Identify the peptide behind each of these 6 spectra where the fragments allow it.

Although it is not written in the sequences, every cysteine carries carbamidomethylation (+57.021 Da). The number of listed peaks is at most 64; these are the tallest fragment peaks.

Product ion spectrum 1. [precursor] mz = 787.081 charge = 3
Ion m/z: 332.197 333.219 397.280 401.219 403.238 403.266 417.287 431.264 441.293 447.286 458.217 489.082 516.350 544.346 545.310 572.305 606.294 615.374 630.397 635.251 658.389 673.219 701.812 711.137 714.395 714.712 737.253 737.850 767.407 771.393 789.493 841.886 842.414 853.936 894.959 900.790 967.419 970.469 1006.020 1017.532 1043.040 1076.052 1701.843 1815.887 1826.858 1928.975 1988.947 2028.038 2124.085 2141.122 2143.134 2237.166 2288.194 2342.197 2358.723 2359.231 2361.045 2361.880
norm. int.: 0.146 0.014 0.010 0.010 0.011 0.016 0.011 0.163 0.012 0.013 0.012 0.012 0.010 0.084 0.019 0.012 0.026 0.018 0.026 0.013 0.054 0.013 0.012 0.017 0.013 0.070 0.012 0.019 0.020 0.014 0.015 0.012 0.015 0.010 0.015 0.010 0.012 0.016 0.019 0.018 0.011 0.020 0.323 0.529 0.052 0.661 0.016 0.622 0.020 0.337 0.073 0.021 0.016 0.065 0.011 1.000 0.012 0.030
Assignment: AFIVLNPDYK[hydroxyisobutyryl]SHDQEQLKK
Est. probability: 0.30
Fragment ions: [(2359.231, "precursor+"), (1928.975, "y15+"), (2028.038, "y16+"), (1815.887, "y14+"), (2141.122, "y17+"), (1701.843, "y13+"), (431.264, "b4+"), (332.197, "b3+"), (544.346, "b5+"), (658.389, "b6+"), (1826.858, "b15-NH3+"), (630.397, "a6+"), (2124.085, "y17-NH3+"), (2288.194, "y18+"), (842.414, "y13-H2O++"), (516.350, "y4+")]

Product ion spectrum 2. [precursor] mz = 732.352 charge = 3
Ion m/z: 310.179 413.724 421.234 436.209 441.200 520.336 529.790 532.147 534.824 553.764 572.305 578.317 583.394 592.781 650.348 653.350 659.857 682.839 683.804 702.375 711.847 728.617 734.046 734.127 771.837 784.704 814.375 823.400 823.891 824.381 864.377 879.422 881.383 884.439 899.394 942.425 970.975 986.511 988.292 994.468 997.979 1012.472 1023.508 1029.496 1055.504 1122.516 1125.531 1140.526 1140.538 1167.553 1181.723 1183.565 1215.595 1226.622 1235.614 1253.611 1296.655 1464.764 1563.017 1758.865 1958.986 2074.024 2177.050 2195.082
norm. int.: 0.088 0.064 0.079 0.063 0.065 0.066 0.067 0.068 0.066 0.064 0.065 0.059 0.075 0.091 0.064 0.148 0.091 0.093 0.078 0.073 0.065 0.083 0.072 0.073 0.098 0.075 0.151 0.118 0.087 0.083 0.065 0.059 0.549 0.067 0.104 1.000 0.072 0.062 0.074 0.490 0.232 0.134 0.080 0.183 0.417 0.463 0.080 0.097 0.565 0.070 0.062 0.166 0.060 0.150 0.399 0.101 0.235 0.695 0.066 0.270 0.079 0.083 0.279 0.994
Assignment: EASEMHTLLQLECEK[hydroxyisobutyryl]YK
Est. probability: 0.40
Fragment ions: [(942.425, "y6+"), (1140.538, "b10+"), (881.383, "b8-H2O+"), (994.468, "b9-H2O+"), (1122.516, "b10-H2O+"), (1055.504, "y7+"), (1235.614, "b11-H2O+"), (1296.655, "y9+"), (997.979, "y15++"), (1183.565, "y8+"), (653.350, "y4+"), (1012.472, "b9+"), (899.394, "b8+"), (1253.611, "b11+"), (771.837, "b13++"), (682.839, "b12-H2O++"), (310.179, "y2+"), (441.200, "b8-H2O++")]

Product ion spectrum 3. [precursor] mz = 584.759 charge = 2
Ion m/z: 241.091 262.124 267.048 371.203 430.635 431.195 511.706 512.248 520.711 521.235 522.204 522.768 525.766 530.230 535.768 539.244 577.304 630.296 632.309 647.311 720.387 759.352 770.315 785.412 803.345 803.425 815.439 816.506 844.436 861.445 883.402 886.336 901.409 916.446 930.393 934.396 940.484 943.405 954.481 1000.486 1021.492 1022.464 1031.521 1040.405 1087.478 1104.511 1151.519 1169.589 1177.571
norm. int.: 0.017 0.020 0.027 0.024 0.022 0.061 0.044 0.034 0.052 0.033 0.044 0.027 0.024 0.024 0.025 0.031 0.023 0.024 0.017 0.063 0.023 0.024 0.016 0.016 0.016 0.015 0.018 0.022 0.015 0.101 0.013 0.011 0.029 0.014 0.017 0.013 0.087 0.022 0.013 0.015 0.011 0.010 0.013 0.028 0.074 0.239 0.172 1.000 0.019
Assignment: M[Oxidation]CK[hydroxyisobutyryl]EFSHK
Est. probability: 0.40
Fragment ions: [(861.445, "y6+"), (647.311, "y5+"), (522.204, "b3+"), (511.706, "b7++"), (371.203, "y3+")]

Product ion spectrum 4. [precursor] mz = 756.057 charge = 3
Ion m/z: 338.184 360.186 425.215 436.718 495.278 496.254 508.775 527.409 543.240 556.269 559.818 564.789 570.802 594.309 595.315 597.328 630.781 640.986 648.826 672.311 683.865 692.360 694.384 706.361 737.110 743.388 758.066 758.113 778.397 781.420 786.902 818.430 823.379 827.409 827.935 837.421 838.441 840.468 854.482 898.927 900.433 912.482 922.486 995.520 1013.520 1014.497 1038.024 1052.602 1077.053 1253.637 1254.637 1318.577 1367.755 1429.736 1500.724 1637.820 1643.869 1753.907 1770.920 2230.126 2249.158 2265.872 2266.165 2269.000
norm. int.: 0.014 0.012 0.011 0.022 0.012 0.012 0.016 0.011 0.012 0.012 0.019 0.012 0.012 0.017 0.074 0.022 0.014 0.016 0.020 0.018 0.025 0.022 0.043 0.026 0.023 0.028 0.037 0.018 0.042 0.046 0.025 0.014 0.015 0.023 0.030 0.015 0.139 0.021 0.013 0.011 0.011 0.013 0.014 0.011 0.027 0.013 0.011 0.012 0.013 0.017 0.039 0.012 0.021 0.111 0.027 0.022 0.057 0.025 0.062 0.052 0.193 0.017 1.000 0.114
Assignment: IYNCHVLLNSK[hydroxyisobutyryl]GSVVASYR
Est. probability: 0.85
Fragment ions: [(2266.165, "precursor+"), (838.441, "y8+"), (595.315, "y5+"), (1770.920, "b15+"), (781.420, "y7+"), (694.384, "y6+"), (778.397, "b13-NH3++"), (743.388, "b12++"), (1013.520, "b8+"), (706.361, "b11-NH3++"), (1753.907, "b15-NH3+"), (683.865, "y12++"), (786.902, "b13++"), (827.409, "b14-H2O++"), (1253.637, "y11+"), (338.184, "y2+"), (912.482, "b16-H2O++"), (1077.053, "y18++"), (496.254, "y4+"), (1038.024, "b18-NH3++"), (900.433, "b7+"), (995.520, "y17++"), (425.215, "y3+")]

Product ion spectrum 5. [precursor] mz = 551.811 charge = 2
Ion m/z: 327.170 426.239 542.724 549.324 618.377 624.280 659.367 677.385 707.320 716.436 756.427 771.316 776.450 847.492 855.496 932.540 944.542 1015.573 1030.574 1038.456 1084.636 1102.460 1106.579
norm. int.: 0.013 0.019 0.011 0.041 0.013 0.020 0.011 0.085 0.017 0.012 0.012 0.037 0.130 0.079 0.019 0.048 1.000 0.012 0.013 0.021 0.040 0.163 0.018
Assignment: SAPAVQTK[hydroxyisobutyryl]SK
Est. probability: 0.85
Fragment ions: [(944.542, "y8+"), (776.450, "y6+"), (677.385, "y5+"), (847.492, "y7+"), (549.324, "y4+"), (426.239, "b5+"), (327.170, "b4+"), (1015.573, "y9+"), (659.367, "y5-H2O+")]

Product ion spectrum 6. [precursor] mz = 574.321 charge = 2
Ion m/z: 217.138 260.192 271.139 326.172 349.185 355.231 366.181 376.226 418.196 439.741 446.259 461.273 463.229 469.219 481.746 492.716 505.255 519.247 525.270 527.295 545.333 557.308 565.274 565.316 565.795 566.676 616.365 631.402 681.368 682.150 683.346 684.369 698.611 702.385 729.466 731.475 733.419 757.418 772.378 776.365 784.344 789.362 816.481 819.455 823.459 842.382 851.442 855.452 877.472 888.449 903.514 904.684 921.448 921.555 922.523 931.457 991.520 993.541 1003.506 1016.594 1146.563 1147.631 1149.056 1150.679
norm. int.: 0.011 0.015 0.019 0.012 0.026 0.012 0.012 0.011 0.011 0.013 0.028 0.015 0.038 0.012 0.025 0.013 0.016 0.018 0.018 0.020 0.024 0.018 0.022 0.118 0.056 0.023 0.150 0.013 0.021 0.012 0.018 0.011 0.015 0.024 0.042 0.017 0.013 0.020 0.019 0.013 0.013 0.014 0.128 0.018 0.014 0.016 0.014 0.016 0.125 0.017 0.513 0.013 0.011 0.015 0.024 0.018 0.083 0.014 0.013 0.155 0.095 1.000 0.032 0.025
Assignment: MLSK[Lactyl]AVDALK
Est. probability: 0.75
Fragment ions: [(1147.631, "precursor+"), (903.514, "y8+"), (1016.594, "y9+"), (616.365, "y6+"), (816.481, "y7+"), (565.316, "precursor-H2O++"), (446.259, "y4+"), (545.333, "y5+"), (702.385, "b6+"), (888.449, "b8+"), (260.192, "y2+"), (217.138, "a2+"), (684.369, "b6-H2O+")]

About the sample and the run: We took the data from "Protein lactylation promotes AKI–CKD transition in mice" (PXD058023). Origin (species): Mus musculus. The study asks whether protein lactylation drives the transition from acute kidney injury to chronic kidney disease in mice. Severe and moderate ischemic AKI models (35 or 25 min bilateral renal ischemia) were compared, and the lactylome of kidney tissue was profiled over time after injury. Protease used: trypsin. Data acquired on timsTOF Pro. Charge deconvolution was applied to those fragments whose charge was readable.